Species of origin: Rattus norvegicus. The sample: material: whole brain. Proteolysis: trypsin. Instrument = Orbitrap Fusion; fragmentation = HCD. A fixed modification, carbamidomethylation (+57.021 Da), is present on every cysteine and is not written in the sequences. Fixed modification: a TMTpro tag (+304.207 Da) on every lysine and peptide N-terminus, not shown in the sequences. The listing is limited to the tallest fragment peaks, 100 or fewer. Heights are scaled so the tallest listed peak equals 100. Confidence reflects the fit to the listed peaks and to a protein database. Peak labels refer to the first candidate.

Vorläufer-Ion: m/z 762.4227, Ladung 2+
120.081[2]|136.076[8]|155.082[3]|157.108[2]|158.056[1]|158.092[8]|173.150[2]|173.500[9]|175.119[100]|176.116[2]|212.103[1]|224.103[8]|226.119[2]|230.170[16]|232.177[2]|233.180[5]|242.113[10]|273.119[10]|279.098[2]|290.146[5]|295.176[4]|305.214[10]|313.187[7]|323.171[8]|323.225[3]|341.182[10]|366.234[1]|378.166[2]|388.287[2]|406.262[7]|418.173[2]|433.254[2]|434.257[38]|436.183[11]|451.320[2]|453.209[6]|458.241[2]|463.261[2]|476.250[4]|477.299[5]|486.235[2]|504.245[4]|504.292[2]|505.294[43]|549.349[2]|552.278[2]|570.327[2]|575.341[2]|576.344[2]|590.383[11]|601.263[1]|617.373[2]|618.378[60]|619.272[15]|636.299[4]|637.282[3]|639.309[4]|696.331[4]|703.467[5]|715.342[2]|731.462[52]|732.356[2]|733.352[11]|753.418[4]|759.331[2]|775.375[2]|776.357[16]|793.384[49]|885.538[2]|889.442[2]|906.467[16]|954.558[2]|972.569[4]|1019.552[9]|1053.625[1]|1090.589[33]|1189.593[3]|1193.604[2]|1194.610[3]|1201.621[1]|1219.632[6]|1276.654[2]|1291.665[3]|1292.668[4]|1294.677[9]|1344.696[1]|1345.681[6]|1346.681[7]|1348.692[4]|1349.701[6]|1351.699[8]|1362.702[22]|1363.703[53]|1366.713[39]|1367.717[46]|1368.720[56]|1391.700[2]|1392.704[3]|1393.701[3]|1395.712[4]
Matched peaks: 175.119 (y1 +R) | 290.146 (y2 +D) | 453.209 (y3 +Y) | 552.278 (y4 +V) | 639.309 (y5 +S) | 696.331 (y6 +G) | 793.384 (y7 +P) | 906.467 (y8 +I) | 1019.552 (y9 +I) | 1090.589 (y10 +A) | 434.257 (b1 +E) | 505.294 (b2 +A) | 618.378 (b3 +I) | 731.462 (b4 +I) | 885.538 (b6 +PG) | 972.569 (b7 +S) | 157.108 (y1-H2O) | 158.092 (y1-NH3) | 273.119 (y2-NH3) | 436.183 (y3-NH3) | 775.375 (y7-H2O) | 776.357 (y7-NH3) | 889.442 (y8-NH3) | 954.558 (b7-H2O) | 1053.625 (b8-H2O) | 406.262 (a1) | 477.299 (a2) | 590.383 (a3) | 703.467 (a4) | 753.418 (p-H2O(2+)) | 155.082 (int(PG)) | 224.103 (int(PGS-H2O)) | 242.113 (int(PGS)) | 279.098 (int(YD)) | 341.182 (int(PGSV)) | 378.166 (int(VYD)) | 504.245 (int(PGSVY)) | 619.272 (int(PGSVYD)) | 136.076 (Y immonium) | 305.214 (intact tag)
Candidate: EAIIPGSVYDR (99%)
PTMs: only the fixed ones
Molecular formula: C62[13C]7H111N15[15N]2O21
Theoretical neutral mass: 1522.8316 Da
Matched intensity: 58%
Bonds covered: 10 of 10
Taxon: Rattus norvegicus
Observed mass: 1522.831 Da